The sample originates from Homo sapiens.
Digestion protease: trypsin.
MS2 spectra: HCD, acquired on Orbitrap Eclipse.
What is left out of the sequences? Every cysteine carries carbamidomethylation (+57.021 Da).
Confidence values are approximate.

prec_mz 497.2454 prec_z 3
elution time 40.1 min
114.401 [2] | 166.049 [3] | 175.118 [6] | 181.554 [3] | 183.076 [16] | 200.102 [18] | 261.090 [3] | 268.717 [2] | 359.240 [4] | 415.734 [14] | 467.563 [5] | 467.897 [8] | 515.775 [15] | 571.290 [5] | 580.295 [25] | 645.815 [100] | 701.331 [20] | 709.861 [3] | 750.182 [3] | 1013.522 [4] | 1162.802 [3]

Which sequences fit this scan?
AQMEAEWREALR
Confidence: high
Next best: nothing close

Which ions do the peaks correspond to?
175.118 y1, 359.240 y3, 415.734 y6^2+, 515.775 y8^2+, 580.295 y9^2+, 645.815 y10^2+, 200.102 b2, 1013.522 y8-17, 571.290 y9-18^2+, 701.331 y11-17^2+, 183.076 b2-17, 261.090 ME internal

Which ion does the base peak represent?
The identity of the m/z 645.815 peak is y10^2+: the last 10 residues (MEAEWREALR), charge 2+.

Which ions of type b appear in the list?
b2.